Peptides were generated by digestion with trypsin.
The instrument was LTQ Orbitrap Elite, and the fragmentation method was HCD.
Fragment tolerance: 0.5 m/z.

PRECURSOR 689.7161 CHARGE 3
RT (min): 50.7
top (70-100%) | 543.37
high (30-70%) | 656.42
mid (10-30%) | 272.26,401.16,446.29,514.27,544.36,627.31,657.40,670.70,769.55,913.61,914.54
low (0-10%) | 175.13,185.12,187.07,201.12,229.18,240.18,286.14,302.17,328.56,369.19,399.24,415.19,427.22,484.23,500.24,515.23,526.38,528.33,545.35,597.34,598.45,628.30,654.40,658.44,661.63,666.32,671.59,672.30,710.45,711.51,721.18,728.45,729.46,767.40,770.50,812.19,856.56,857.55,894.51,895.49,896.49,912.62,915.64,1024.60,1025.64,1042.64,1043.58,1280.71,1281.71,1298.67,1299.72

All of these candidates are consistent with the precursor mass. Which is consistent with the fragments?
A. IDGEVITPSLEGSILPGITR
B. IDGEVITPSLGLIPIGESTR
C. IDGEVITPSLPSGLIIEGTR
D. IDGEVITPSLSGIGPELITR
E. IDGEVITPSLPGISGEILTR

A
Matched b and y ion counts: 21 for A, 12 for B, 13 for C, 12 for D and 12 for E.

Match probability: 99%
Ions assigned:
y(1) 175.13
y(4) 446.29
y(5) 543.37
y(5)++ 272.26
y(6) 656.42
y(7) 769.55
y(8) 856.56
y(9) 913.61
y(10) 1042.64
y(13)++ 670.70
y(14)++ 721.18
b(2) 229.18
b(3) 286.14
b(4) 415.19
b(5) 514.27
b(6) 627.31
b(7) 728.45
b(9) 912.62
b(13) 1298.67
y(5)-NH3 526.38
y(10)-H2O 1024.60
b(7)-H2O 710.45
b(9)-H2O 894.51
b(12)-H2O++ 597.34
b(13)-H2O 1280.71
a(2) 201.12
b(5) isotope 515.23
y(5) isotope 544.36
b(6) isotope 628.30
y(6) isotope 657.40
y(7) isotope 770.50
y(9) isotope 914.54
y(10) isotope 1043.58
b(13) isotope 1299.72